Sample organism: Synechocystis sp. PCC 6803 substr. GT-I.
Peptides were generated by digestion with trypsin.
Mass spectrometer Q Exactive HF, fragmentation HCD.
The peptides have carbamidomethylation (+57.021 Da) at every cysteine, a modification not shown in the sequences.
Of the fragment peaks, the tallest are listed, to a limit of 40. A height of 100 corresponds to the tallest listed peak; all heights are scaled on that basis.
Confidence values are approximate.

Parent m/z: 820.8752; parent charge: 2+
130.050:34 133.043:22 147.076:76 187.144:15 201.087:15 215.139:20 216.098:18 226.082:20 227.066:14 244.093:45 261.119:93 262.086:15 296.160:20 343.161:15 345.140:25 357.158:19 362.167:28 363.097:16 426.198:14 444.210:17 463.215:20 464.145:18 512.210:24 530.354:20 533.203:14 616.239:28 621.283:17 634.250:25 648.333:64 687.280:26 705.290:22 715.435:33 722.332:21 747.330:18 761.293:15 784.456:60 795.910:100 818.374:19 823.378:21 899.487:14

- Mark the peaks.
  y1+ (147.08) | y2+ (261.12) | y3+ (362.17) | y4+ (463.22) | y6+ (621.28) | y7+ (722.33) | y8+ (823.38) | b2+ (215.14) | b6+ (634.25) | b7+ (747.33) | b8+ (818.37) | y1-NH3+ (130.05) | y2-NH3+ (244.09) | y3-NH3+ (345.14) | b3-H2O+ (357.16) | b6-H2O+ (616.24) | a2+ (187.14) | internal TN (216.10) | internal TC (262.09) | internal CSD (363.10) | internal TCSD (464.15) | immonium C(cam) (133.04)

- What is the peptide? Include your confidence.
  ITCSDGLATTGTTTNQ
Certainty: confident, 99%
Next best: none